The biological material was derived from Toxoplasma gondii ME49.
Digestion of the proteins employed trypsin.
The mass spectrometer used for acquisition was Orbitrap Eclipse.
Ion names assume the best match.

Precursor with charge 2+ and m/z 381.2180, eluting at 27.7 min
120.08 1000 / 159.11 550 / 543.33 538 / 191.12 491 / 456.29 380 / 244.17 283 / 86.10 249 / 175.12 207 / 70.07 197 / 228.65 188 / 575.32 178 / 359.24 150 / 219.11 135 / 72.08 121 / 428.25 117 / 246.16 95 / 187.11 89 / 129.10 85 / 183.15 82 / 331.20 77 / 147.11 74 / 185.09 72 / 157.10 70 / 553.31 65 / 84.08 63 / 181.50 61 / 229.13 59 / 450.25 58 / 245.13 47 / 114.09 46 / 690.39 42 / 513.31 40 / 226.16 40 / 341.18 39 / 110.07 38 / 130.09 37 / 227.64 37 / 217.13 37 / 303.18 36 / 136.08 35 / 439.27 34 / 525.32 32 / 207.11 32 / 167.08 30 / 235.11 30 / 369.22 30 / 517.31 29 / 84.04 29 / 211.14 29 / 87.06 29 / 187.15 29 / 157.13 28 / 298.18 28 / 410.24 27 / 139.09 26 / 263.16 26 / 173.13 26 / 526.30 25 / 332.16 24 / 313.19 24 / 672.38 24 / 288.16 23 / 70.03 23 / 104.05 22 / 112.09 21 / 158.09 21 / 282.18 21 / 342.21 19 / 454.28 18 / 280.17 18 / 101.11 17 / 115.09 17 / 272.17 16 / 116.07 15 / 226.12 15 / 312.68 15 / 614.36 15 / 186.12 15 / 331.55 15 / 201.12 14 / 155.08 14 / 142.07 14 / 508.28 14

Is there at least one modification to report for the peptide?
No modification to report.

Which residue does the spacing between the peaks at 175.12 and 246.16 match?
The interval measures 71.04 and matches alanine (A), residue mass 71.04.

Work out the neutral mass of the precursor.
It is 760.421 Da, since (m/z − 1.00728) × 2 gives that value.

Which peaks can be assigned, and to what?
120.08 imm. F | 543.33 y5 | 191.12 a2 | 456.29 y4 | 86.10 imm. L/I | 175.12 y1 | 70.07 imm. P | 228.65 y4(2+) | 359.24 y3 | 219.11 b2 | 246.16 y2 | 183.15 internal PI-CO | 185.09 internal SP | 157.10 internal SP-CO | 229.13 y2-NH3 | 690.39 y6 | 439.27 y4-NH3 | 525.32 y5-H2O | 207.11 internal FS-CO | 167.08 internal SP-H2O | 235.11 internal FS | 211.14 internal PI | 298.18 internal SPI | 263.16 y5-H2O(2+) | 526.30 y5-NH3 | 332.16 internal FSP | 672.38 y6-H2O | 112.09 imm. R-NH3 | 158.09 y1-NH3 | 282.18 internal PIA | 342.21 y3-NH3 | 280.17 internal SPI-H2O | 272.17 y5(2+)

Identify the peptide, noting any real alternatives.
AFSPIAR
Assignment confidence: 99%
Next best: -